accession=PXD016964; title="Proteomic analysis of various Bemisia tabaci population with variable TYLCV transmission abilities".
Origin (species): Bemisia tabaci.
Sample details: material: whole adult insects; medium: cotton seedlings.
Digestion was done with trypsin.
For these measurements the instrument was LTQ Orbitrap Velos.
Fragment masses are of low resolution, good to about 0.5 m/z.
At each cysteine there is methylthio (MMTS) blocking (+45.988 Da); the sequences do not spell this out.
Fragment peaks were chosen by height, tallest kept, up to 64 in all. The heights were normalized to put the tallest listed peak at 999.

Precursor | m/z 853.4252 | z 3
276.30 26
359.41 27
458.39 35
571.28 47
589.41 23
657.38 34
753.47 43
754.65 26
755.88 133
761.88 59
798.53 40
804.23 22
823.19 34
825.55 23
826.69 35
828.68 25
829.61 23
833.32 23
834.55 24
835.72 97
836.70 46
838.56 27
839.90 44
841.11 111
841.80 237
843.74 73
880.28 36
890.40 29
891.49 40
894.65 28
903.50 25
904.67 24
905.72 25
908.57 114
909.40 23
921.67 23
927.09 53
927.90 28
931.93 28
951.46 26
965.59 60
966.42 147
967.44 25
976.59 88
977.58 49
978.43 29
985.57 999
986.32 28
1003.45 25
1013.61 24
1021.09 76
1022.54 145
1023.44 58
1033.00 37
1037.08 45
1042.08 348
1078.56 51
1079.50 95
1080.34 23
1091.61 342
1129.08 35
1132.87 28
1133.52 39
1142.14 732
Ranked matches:
  FQTVIPNIHAIGDCIHGPMLAHK 90%
Molecular formula: C114H180N32O29S3; Intensity explained: 56%; Backbone bonds with an ion: 8 of 22; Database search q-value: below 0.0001; Species: Bemisia tabaci; Precursor neutral mass: 2557.254 Da; Order not shown by the fragments: F1-Q2, P6-C14, P18-K23
Peak assignments: 571.28 (b5-H2O); 589.41 (b5); 753.47 (y7); 754.65 (y7 isotope); 755.88 (y21-H2O 3+); 890.40 (y8); 903.50 (b16 2+); 931.93 (b17 2+); 976.59 (y18-H2O 2+); 985.57 (y18 2+ or y9-H2O); 1003.45 (y9); 1022.54 (a9); 1042.08 (y19 2+); 1091.61 (y20 2+); 1142.14 (y21 2+)